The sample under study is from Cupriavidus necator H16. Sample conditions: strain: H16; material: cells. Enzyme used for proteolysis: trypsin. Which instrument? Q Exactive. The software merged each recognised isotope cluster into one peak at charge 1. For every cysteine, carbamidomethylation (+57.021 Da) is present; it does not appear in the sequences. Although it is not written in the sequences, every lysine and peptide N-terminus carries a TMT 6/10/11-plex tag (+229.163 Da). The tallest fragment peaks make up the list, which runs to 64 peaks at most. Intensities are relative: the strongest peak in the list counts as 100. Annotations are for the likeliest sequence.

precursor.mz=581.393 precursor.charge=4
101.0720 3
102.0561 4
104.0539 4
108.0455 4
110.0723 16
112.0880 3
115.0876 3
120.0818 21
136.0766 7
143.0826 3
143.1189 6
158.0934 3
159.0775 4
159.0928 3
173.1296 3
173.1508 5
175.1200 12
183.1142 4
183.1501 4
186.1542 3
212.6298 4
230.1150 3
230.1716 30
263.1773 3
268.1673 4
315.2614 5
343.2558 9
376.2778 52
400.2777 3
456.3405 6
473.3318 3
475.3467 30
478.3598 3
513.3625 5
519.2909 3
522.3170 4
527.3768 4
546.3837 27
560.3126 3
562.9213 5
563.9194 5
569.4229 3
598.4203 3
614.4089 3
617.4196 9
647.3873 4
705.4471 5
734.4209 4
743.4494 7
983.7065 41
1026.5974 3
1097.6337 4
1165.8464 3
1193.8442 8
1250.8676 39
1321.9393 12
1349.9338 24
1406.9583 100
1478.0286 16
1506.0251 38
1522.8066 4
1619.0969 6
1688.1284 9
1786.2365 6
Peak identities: 376.2778 y1; 475.3467 y2; 546.3837 y3; 617.4196 y4; 343.2558 b1; 456.3405 b2; 569.4229 b3; 983.7065 b5; 1193.8442 b7; 1250.8676 b8; 1349.9338 b9; 1406.9583 b10; 1506.0251 b11; 1619.0969 b12; 1688.1284 b13-H2O; 315.2614 a1; 1165.8464 a7; 1321.9393 a9; 1478.0286 a11; 115.0876 internal AA-CO; 143.0826 internal AA; 159.0775 internal SA; 230.1150 internal SAA; 268.1673 internal PLG; 230.1716 tag ion
Peptide candidates: {"LILGKPLGVGVLSAAVK": 0.99}
Modified residues: only the fixed ones | Chemical formula: C101[13C]12H199N22[15N]3O25 | Calculated mass: 2321.5383 Da | Matched intensity: 72% | Cleavages seen: 14 of 16 | Species: Cupriavidus necator | Precursor neutral mass: 2321.543 Da | Residues the ladder does not order: G4-K5, P6-L7